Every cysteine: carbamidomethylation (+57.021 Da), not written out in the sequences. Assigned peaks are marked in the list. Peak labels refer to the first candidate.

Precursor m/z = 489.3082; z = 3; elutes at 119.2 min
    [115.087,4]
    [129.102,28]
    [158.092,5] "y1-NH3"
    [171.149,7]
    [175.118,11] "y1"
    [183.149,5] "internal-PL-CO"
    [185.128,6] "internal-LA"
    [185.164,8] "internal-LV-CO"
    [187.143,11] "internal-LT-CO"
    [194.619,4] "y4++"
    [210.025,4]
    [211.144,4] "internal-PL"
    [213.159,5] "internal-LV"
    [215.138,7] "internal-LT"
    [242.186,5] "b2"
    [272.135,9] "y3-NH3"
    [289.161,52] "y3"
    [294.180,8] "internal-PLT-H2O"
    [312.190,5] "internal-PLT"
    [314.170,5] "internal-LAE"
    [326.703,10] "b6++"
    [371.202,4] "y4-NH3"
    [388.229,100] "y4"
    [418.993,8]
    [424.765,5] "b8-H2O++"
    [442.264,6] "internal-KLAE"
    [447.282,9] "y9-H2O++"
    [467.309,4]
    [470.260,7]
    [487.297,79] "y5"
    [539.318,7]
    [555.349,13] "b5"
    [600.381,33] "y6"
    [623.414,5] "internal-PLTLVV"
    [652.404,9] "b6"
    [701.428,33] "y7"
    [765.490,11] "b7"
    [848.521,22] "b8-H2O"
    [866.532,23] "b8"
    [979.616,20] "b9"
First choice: IKLAEPLTLVVGGR, probability 98%
Modifications: none
Calculated monoisotopic mass: 1464.9028 Da
Error: -0.0 ppm
Explained intensity: 88%
Backbone bonds with an ion: 9 of 13
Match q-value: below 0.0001
Protein's organism: Pseudomonas aeruginosa
Measured neutral mass: 1464.903 Da
Residues the ladder does not order: I1-K2, L3-E5

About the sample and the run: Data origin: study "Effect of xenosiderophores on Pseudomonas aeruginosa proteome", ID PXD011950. Sample organism: Pseudomonas aeruginosa PAO1. Experimental condition: strain: PAO1; material: cell lysate; medium: iron-starvation medium. Protein digestion was performed with trypsin. Mass spectrometer: Q Exactive.